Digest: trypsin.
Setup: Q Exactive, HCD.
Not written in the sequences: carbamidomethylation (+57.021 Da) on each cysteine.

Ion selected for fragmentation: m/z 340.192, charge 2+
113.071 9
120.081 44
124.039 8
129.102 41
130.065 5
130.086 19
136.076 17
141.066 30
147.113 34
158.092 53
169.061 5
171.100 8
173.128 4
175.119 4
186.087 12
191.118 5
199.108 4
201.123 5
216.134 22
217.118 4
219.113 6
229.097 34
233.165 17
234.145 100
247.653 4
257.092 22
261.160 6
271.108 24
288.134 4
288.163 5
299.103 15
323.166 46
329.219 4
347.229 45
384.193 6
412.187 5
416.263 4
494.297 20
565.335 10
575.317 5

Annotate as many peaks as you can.
147.11 y1; 234.15 y2; 347.23 y3; 494.30 y4; 247.65 y4++; 186.09 b3; 129.10 y1-H2O; 130.09 y1-NH3; 216.13 y2-H2O; 217.12 y2-NH3; 329.22 y3-H2O; 158.09 a3; 173.13 internal-LS-CO; 201.12 internal-LS; 233.17 internal-FL-CO; 261.16 internal-FL; 120.08 imm(F)

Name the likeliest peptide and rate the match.
GAGFLSK
Confidence in the match: 90%
Not ruled out: none found

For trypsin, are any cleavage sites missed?
It has none.

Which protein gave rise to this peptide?
Coronin (LOC106608653, A0A1S3SCZ5), residues 319 to 325 (other genes whose proteins hold it: 1).

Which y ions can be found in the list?
y1, y2, y3 and y4.

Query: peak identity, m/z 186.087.
m/z 186.087 is due to b3, that is, the first 3 residues (GAG), charge 1+.